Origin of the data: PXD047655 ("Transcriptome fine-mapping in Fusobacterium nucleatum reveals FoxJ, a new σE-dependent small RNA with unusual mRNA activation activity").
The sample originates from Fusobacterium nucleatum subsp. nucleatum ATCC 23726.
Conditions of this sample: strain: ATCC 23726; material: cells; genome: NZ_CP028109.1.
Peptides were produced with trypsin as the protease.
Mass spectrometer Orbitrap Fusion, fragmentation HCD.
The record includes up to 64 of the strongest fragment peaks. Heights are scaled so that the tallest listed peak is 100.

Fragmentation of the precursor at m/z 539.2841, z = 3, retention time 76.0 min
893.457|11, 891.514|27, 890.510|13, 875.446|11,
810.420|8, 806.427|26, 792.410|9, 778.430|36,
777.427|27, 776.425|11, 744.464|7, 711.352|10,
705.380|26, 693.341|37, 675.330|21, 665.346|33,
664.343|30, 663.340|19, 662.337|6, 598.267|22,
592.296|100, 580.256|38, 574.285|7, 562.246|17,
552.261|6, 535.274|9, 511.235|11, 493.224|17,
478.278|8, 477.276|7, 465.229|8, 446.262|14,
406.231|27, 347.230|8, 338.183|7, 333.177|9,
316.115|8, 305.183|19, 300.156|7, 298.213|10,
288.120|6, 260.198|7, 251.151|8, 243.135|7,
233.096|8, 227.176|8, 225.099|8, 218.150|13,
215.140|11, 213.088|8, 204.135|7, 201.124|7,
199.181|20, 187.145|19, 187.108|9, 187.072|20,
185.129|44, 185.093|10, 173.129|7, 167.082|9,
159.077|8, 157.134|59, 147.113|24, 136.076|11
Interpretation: EMIHSIVTLGETSAK
Probability: 99%
Also possible: none found
Chemical formula: C69H118N18O24S; Intensity explained: 49%; Protein match: HlyC/CorC family transporter (HMPREF0397_0525, D5RBE0); Location: 182-196
Peak labels:
147.113 → y1+
218.150 → y2+
305.183 → y3+
406.231 → y4+
535.274 → y5+
592.296 → y6+
705.380 → y7+
806.427 → y8+
511.235 → b4+
598.267 → b5+
711.352 → b6+
810.420 → b7+
201.124 → y2-NH3+
574.285 → y6-H2O+
493.224 → b4-H2O+
580.256 → b5-H2O+
693.341 → b6-H2O+
792.410 → b7-H2O+
893.457 → b8-H2O+
233.096 → a2+
159.077 → internal-SA
187.072 → internal-GE
187.145 → internal-TL-CO
215.140 → internal-TL
225.099 → internal-HS
251.151 → internal-IH
288.120 → internal-GET
300.156 → internal-LGE
338.183 → internal-IHS